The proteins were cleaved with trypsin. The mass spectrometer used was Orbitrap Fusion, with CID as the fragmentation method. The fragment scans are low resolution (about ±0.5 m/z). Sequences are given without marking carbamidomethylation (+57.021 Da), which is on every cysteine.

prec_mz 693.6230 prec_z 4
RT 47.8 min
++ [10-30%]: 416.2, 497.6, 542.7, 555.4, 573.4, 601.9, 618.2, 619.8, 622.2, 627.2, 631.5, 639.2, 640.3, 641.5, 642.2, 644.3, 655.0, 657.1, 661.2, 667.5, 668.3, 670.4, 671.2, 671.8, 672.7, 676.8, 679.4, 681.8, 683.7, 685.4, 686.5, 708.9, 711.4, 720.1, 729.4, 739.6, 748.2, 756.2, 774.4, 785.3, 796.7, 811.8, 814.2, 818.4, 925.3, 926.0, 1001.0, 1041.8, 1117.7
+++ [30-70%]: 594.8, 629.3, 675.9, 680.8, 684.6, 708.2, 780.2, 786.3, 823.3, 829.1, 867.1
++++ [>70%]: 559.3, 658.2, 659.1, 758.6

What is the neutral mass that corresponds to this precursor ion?
2770.463 Da = 4 × (m/z − 1.00728).

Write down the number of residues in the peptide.
The peptide has 26 residues.

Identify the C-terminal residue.
It is arginine (R).

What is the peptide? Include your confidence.
* SSIQNNKPATSQTVPSMADKVALIDR | confident, 99%

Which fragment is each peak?
708.2 y13++; 758.6 y14++; 786.3 y22+++; 829.1 y23+++; 416.2 b4; 644.3 b6; 679.4 b13++

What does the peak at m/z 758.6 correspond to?
m/z 758.6 is due to y14++, that is, the last 14 residues (TVPSMADKVALIDR), charge 2+.

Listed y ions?
y13, y14, y22 and y23.

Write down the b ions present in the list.
b4, b6 and b13.

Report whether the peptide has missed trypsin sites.
1, C-terminal to K20.